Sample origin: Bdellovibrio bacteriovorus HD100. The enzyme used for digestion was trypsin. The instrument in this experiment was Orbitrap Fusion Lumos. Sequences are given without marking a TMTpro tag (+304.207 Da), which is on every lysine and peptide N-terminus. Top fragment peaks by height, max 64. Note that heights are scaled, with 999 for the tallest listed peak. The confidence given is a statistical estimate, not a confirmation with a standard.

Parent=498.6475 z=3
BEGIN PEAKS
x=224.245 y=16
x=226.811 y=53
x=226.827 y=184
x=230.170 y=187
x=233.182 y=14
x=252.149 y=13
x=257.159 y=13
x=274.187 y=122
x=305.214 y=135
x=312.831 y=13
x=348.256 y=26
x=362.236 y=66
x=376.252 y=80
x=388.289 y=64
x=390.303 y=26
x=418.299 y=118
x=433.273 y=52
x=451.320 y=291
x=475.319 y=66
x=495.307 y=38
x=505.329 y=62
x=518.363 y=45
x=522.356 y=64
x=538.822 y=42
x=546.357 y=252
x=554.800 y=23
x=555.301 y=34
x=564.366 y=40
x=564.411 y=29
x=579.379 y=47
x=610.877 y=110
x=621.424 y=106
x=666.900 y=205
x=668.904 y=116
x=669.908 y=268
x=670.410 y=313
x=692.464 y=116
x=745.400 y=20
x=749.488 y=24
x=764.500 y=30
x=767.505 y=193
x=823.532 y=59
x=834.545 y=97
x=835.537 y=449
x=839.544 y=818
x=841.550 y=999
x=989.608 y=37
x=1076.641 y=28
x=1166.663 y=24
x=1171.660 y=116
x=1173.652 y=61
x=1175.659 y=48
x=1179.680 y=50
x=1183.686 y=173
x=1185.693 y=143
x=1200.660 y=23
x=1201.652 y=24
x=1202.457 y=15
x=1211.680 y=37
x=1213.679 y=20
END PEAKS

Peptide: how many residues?
It contains 8 residues.

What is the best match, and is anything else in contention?
LSPGKEVR
P(correct): 0.95

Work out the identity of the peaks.
  257.16 y2-NH3
  274.19 y2
  305.21 whole tag
  390.30 a1
  418.30 b1
  495.31 y6++
  505.33 b2
  538.82 y7++
  546.36 b5++
  610.88 b6++
  835.54 y4
  989.61 y6
  1076.64 y7

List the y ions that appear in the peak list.
y2, y4, y6 and y7.

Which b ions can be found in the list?
b1, b2, b5 and b6.

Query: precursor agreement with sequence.
Calculation gives m/z 498.6480, hence an error of -1.1 ppm.

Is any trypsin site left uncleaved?
The chain stayed uncut after K5, which makes 1.